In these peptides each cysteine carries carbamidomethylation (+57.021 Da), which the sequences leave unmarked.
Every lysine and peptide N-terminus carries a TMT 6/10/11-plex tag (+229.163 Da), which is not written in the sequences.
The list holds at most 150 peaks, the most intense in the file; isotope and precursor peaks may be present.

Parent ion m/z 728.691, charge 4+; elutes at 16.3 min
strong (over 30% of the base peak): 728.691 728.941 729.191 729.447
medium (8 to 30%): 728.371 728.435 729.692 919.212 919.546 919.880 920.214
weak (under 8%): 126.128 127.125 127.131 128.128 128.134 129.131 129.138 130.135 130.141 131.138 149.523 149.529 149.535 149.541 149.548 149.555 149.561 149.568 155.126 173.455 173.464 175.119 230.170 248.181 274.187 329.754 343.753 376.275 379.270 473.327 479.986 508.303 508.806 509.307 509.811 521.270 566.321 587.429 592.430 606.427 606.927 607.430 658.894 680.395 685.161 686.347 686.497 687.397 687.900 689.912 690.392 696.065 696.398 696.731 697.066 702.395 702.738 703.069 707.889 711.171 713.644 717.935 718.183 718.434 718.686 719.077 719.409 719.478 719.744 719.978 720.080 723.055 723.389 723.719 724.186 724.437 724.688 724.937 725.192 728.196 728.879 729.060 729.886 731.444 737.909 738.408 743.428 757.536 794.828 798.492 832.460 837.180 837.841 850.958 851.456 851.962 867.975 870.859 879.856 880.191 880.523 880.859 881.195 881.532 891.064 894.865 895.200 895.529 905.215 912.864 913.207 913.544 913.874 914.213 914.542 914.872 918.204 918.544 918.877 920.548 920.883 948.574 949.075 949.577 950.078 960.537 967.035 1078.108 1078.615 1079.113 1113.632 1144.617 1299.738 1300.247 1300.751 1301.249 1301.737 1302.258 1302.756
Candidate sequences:
- KVAPKPELTEDQKQEVR (secure)
Modified residues: only the fixed ones
Elemental formula: C118[13C]16H227N29[15N]4O37
Explained intensity: 69%
Bond coverage: 10 of 16
Protein match: Centrin-1 (CETN1, Q12798)
Stretches of unproven order: P4-K5, P6-E7, L8-E10, Q12-Q14
Assignments:
126.128	tag reporter
127.125	tag reporter
127.131	tag reporter
128.128	tag reporter
128.134	tag reporter
129.131	tag reporter
129.138	tag reporter
130.135	tag reporter
130.141	tag reporter
131.138	tag reporter
175.119	y1+
230.170	tag ion
274.187	y2+
343.753	b2++
379.270	b3++
479.986	b7+++
508.806	y6++
509.307	y6++ 13C
509.811	y6++ 13C2
566.321	y7++
587.429	b1+
606.427	b5++
606.927	b5++ 13C
607.430	b5++ 13C2
686.497	b2+
719.077	y14+++
719.409	y14+++ 13C
719.478	b7++
719.744	y14+++ 13C2
719.978	b7++ 13C
720.080	y14+++ 13C3
724.186	precursor-H2O++++
724.437	precursor-NH3++++
724.688	precursor-NH3++++ 13C
724.937	precursor-NH3++++ 13C2
725.192	precursor-NH3++++ 13C3
728.691	precursor++++
728.941	precursor++++ 13C
729.191	precursor++++ 13C2
729.447	precursor++++ 13C3
737.909	y10++
738.408	y10++ 13C
743.428	internal QKQE
757.536	b3+
837.180	b14+++
850.958	y12++
851.456	y12++ 13C
851.962	y12++ 13C2
880.191	b15+++
880.523	b15+++ 13C
880.859	b15+++ 13C2
881.195	b15+++ 13C3
891.064	b10++
913.207	b16+++
913.544	b16+++ 13C
913.874	b16+++ 13C2
914.213	b16+++ 13C3
948.574	b11++
949.075	b11++ 13C
949.577	b11++ 13C2
950.078	b11++ 13C3
1078.108	y14++
1078.615	y14++ 13C
1079.113	y14++ 13C2
1113.632	y15++

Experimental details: Sample source (organism): Homo sapiens. Experimental condition: material: sperm from semen; clinical group: normal. The enzyme used for digestion was trypsin. Data were collected with HCD fragmentation on Orbitrap Fusion.